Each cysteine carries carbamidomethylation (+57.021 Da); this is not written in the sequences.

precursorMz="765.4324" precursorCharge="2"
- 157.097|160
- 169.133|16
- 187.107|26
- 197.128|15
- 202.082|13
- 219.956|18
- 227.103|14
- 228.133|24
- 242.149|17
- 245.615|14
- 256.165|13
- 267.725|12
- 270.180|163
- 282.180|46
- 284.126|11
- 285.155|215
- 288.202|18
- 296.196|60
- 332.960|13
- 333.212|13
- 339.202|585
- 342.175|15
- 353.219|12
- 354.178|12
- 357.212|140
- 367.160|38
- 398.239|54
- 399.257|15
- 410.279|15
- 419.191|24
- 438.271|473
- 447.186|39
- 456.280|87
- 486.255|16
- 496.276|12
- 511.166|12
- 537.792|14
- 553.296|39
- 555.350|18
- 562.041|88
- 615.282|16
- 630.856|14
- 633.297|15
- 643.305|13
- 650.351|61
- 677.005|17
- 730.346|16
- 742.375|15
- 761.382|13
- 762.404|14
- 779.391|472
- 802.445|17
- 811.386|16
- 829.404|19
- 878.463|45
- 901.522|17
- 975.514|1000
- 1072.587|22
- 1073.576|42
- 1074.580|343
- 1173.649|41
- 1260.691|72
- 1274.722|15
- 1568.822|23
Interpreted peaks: b1 157.10 | internal-VP-CO 169.13 | internal-SV 187.11 | internal-VP 197.13 | internal-PE 227.10 | b2 270.18 | internal-PEG 284.13 | internal-VVP 296.20 | y3 333.21 | b3-H2O 339.20 | b3 357.21 | internal-LSVV 399.26 | b4-H2O 438.27 | internal-PEGY 447.19 | b4 456.28 | y4 496.28 | y10++ 537.79 | y5 553.30 | b5 555.35 | internal-PVPEGY 643.31 | y7-H2O 761.38 | y7 779.39 | y8 878.46 | y9 975.51 | y10 1074.58 | y11 1173.65 | y12 1260.69
Call: (+43.01)-LLSVVPVPEGYSVK
Probability correct: 99%
Modifications: carbamylation on the N-terminus
Formula: C71H116N16O21
Calculated monoisotopic mass: 1528.8501 Da
Mass error: +0.1 ppm
Intensity explained: 79%
Backbone bonds with an ion: 10 of 13

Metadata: In terms of species, the sample is from Homo sapiens. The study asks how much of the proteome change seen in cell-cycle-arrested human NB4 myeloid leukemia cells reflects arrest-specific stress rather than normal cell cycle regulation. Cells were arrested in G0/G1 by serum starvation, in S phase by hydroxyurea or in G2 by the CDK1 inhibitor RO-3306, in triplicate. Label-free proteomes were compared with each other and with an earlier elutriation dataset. Conditions of this sample: strain: NB4; material: cells; medium: RPMI-1640; method: label-free nanoLC-MS/MS, Q Exactive, Top10 HCD. Proteins were digested with trypsin. Frag. method: HCD.